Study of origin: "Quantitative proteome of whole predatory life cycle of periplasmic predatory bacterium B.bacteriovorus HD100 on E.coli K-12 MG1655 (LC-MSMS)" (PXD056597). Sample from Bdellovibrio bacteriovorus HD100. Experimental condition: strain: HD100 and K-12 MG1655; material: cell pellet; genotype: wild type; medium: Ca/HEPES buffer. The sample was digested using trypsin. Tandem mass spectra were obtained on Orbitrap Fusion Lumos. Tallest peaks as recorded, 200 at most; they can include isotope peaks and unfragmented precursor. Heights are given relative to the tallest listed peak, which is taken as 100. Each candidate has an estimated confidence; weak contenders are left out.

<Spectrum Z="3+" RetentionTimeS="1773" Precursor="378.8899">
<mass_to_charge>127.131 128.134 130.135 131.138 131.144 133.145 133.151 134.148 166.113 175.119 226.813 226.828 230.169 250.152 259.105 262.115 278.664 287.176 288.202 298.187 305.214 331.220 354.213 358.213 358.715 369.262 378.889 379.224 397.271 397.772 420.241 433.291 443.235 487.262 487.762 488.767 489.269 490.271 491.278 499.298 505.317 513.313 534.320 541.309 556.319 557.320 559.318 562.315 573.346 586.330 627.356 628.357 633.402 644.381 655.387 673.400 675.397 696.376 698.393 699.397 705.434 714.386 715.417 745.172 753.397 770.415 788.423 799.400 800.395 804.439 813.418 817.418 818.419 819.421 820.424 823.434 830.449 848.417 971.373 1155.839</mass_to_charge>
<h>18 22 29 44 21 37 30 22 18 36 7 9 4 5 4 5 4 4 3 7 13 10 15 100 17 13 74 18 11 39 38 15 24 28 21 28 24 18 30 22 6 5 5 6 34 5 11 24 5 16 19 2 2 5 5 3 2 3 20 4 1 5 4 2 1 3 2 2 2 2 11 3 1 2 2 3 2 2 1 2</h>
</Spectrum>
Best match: [+304.2071]-DAALERR (very strong)
Mods: a TMTpro tag on the N-terminus
Elemental formula: C41[13C]7H84N14[15N]2O15
Precursor mass error: +0.1 ppm
Matched intensity: 66%
Backbone bonds with an ion: 6 of 6
Protein match: Chaperone protein ClpB (clpB, Q6MIV0)
Location: 322-328
Species: Bdellovibrio bacteriovorus
Precursor neutral mass: 1133.648 Da
Fragment annotation: 127.131 = reporter ion; 128.134 = reporter ion; 130.135 = reporter ion; 131.138 = reporter ion; 131.144 = reporter ion; 133.145 = reporter ion; 133.151 = reporter ion; 134.148 = reporter ion; 166.113 = y2++; 175.119 = y1; 278.664 = y4-NH3++; 287.176 = y4++; 305.214 = intact tag; 331.220 = y2; 358.213 = y6++; 358.715 = y6++ M+1; 378.889 = precursor+++; 379.224 = precursor+++ M+1; 420.241 = b1; 443.235 = y3-NH3; 491.278 = b2; 534.320 = a3; 556.319 = y4-NH3; 557.320 = y4-NH3 M+1; 562.315 = b3; 573.346 = y4; 627.356 = y5-NH3; 628.357 = y5-NH3 M+1; 644.381 = y5; 675.397 = b4; 698.393 = y6-NH3; 699.397 = y6-NH3 M+1; 715.417 = y6; 804.439 = b5